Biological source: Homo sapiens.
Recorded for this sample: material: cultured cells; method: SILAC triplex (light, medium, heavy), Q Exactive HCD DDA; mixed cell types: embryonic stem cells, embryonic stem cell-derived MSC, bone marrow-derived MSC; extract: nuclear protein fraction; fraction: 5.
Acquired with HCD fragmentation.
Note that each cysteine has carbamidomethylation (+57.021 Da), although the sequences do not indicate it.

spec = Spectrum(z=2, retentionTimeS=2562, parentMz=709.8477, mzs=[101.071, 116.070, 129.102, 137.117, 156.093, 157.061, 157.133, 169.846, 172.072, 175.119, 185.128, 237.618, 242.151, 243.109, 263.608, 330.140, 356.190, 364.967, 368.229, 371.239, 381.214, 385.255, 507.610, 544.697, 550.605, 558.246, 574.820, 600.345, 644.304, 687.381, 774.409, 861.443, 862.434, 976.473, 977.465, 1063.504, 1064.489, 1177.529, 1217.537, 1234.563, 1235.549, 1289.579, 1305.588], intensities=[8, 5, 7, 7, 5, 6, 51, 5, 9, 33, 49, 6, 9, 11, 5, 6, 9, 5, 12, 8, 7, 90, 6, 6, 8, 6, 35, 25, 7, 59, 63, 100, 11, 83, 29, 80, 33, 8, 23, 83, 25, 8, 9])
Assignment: LAGNSDSSSSQPLR
Estimated confidence: secure
Other contenders: none
PTMs: none
Molecular formula: C56H95N19O24
Calculated monoisotopic mass: 1417.6797 Da
Error: +0.8 ppm
Backbone bonds with an ion: 11 of 13
Taxon: Homo sapiens
Identified fragments: 175.119 y1; 385.255 y3; 600.345 y5; 687.381 y6; 774.409 y7; 861.443 y8; 976.473 y9; 1063.504 y10; 1177.529 y11; 1234.563 y12; 1305.588 y13; 185.128 b2; 242.151 b3; 356.190 b4; 558.246 b6; 368.229 y3-NH3; 1217.537 y12-NH3; 644.304 y13-H2O^2; 157.133 a2; 172.072 int. GN; 243.109 int. AGN; 330.140 int. AGNS; 101.071 immonium Q